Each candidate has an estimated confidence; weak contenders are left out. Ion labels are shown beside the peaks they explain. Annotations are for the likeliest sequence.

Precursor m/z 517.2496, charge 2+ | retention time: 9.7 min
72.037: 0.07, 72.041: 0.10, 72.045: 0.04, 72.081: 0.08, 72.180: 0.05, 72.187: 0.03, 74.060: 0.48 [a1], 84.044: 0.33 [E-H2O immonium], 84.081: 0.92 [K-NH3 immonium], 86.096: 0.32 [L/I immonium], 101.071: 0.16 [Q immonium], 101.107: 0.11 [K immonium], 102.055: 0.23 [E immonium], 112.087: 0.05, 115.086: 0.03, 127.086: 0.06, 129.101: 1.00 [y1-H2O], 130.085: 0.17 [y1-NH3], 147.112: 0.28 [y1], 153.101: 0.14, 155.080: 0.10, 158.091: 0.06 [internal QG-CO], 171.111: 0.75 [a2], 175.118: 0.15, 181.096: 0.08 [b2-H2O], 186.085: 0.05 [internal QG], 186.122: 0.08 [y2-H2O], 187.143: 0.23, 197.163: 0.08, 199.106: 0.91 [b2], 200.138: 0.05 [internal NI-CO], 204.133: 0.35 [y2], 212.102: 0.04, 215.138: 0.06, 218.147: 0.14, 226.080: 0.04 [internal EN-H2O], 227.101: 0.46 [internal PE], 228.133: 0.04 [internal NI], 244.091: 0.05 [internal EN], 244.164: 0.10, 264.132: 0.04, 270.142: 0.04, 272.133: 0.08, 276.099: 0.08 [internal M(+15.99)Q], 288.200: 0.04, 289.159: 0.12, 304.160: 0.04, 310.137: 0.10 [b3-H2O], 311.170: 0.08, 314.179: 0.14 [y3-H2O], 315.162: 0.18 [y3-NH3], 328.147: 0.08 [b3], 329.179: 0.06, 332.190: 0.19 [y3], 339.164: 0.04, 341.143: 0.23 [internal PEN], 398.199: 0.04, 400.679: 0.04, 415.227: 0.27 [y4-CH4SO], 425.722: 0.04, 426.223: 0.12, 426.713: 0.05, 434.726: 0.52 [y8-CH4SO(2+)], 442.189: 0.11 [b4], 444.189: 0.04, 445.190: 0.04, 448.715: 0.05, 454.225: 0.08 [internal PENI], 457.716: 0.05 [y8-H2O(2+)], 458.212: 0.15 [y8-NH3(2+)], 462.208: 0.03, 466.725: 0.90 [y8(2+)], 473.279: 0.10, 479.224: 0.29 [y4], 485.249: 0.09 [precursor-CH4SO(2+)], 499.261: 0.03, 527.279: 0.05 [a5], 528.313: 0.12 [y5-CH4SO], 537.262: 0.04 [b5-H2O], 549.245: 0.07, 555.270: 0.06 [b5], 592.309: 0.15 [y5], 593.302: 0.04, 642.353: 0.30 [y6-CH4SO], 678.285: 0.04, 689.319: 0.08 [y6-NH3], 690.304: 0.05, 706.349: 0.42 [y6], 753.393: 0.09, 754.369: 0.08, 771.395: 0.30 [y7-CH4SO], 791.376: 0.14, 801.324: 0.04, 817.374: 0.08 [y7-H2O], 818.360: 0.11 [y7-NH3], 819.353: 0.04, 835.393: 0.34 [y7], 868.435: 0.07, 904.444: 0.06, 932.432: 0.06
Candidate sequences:
- TPENIM(+15.99)QGK, 0.99
Modifications: oxidation on M6 | Elemental formula: C42H72N12O16S | Precursor error: -6.1 ppm | Intensity explained: 78% | Bonds covered: 8 of 8 | Source protein: Putative Cytochrome c (NITMOv2_0739, A0A0K2G8B3) | Taxon: Nitrospira moscoviensis | Neutral mass: 1032.485 Da | Order not shown by the fragments: none

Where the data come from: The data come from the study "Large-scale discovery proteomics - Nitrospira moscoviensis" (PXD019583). The biological material was derived from Nitrospira moscoviensis. Recorded for this sample: run type: fraction series; strain: M-1; genome: NZ_CP011801.1; material: cells; medium: NOB mineral salts medium with nitrite; setting: membrane bioreactor, steady state; extract: soluble protein fraction, high pH reversed-phase fractionated; fraction: high pH fraction 1. Protease for the digest: trypsin. Measured on Q Exactive.